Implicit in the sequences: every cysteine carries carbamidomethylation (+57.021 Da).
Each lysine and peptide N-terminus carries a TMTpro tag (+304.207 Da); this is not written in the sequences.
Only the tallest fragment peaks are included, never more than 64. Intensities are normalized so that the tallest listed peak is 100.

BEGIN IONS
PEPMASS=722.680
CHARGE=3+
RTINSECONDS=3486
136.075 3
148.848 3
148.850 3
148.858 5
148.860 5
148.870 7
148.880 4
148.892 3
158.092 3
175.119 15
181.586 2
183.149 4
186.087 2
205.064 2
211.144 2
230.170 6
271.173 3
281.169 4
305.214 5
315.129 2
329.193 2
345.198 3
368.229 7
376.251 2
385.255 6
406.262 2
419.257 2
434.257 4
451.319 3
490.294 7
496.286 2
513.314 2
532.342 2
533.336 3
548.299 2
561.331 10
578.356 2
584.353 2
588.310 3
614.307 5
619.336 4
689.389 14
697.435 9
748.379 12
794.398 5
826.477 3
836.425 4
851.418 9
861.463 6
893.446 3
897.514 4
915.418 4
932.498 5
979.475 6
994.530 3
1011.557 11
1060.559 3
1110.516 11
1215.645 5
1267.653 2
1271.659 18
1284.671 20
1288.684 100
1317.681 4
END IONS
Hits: {"AGGAQM(ox)GVMQGPM(ox)GPMGPR": 0.90, "AGGAQM(ox)GVM(ox)QGPMGPMGPR": 0.05}
The fragments leave the site open.
Formula: C82[13C]7H149N25[15N]2O27S4
Calculated mass: 2165.0175 Da
Backbone bonds with an ion: 10 of 18
Source protein: Collagen alpha-1(II) chain (Col2a1, P28481)
Taxon: Mus musculus
Peak identities, assuming the first: 175.12: y1; 329.19: y3; 614.31: y6; 915.42: y9; 376.25: b1; 490.29: b3; 561.33: b4; 689.39: b5; 836.43: b6; 893.45: b7; 158.09: y1-NH3; 794.40: y8-CH4SO; 851.42: y9-CH4SO; 979.48: y10-CH4SO; 1110.52: y11-CH4SO; 533.34: a4; 305.21: intact tag
Another precursor seems to contribute: ENAELAQPLR, 2+, precursor 722.91. Ions: 385.26: y3; 513.31: y4; 548.30: b2; 584.35: y5; 619.34: b3; 697.44: y6; 748.38: b4; 826.48: y7; 861.46: b5; 897.51: y8; 932.50: b6; 1011.56: y9; 1060.56: b7

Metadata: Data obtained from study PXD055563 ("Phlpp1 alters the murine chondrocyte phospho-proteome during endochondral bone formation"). Sampled organism(s): Mus musculus. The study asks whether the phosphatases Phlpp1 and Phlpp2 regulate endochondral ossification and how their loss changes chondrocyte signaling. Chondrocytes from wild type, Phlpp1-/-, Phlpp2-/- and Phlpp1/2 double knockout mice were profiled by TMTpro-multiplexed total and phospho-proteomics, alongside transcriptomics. Experimental condition: material: chondrocytes; extract: total protein (unenriched); fraction: 04. The proteins underwent trypsin digestion. Measured on Orbitrap Fusion Lumos.